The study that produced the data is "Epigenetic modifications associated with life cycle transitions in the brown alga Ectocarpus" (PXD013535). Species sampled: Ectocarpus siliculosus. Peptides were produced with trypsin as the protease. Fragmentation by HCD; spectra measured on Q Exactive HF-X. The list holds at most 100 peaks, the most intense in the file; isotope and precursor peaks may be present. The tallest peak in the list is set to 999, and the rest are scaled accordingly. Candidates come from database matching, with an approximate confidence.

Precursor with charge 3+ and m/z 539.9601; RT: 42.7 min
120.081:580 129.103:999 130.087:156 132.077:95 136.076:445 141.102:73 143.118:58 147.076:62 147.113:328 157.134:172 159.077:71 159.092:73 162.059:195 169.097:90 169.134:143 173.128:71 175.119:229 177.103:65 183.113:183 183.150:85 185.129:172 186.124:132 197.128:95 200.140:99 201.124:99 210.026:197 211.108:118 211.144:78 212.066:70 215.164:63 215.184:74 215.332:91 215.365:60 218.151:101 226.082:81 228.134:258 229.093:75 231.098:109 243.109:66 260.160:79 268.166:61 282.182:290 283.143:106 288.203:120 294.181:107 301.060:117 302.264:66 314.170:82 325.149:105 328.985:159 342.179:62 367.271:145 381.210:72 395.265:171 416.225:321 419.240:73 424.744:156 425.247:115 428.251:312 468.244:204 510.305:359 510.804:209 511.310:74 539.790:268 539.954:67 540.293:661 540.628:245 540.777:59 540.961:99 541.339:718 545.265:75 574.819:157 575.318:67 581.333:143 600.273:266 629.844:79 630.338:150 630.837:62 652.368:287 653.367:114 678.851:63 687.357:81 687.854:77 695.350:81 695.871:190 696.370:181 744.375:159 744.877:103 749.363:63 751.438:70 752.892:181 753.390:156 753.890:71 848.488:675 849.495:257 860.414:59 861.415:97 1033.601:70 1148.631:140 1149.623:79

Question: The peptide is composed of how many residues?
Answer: 15 residues in total.

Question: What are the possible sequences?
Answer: LNNQN[+0.9840]GKPVALSSFK
Reliability: near certain, 99%

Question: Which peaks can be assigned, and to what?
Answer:
147.11: y1
294.18: y2
381.21: y3
468.24: y4
581.33: y5
652.37: y6
751.44: y7
848.49: y8
424.74: y8++
1033.60: y10
1148.63: y11
574.82: y11++
695.87: y13++
752.89: y14++
228.13: b2
342.18: b3
129.10: y1-H2O
130.09: y1-NH3
629.84: y12-H2O++
630.34: y12-NH3++
687.36: y13-NH3++
744.38: y14-NH3++
211.11: b2-NH3
325.15: b3-NH3
200.14: a2
539.95: p+++
268.17: int PVA
120.08: imm F
425.25: y8++ M+1
575.32: y11++ M+1
630.84: y12-NH3++ M+1
653.37: y6 M+1
687.85: y13-NH3++ M+1
696.37: y13++ M+1
744.88: y14-NH3++ M+1
753.39: y14++ M+1
753.89: y14++ M+2
849.50: y8 M+1